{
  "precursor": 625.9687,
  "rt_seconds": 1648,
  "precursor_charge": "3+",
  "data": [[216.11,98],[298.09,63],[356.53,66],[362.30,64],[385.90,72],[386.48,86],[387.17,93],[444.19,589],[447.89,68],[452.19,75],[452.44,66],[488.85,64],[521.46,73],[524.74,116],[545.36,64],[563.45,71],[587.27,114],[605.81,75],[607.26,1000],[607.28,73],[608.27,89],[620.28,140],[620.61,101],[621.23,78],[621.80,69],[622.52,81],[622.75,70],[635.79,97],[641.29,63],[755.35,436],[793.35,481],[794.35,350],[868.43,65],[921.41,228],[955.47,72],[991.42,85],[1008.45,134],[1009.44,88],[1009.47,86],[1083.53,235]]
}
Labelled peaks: y3 (387.17) | y4 (444.19) | y5 (607.26) | y6 (793.35) | y7 (921.41) | y8 (1008.45) | b2 (216.11) | b7 (641.29) | b8 (755.35) | b9 (868.43) | b10 (955.47) | b11 (1083.53) | b12²⁺ (635.79) | y8-NH3 (991.42) | parent-H2O³⁺ (620.28) | y8+i (1009.44)
Interpretation: SKAPAADNLSQWYGPDR
How sure: almost certain, 99%
Elemental formula: C82H122N24O27; Error: -3.6 ppm; Explained intensity: 65%; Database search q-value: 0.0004; Protein match: Chlorophyll a/b binding protein (LHCPII, Q39726); Stretches of unproven order: S1-K2, A3-D7, P15-R17

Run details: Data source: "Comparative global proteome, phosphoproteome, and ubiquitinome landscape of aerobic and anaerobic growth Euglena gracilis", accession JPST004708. The sample derives from Euglena gracilis. The digesting enzyme was trypsin. The fragment scans are low resolution (about ±0.5 m/z).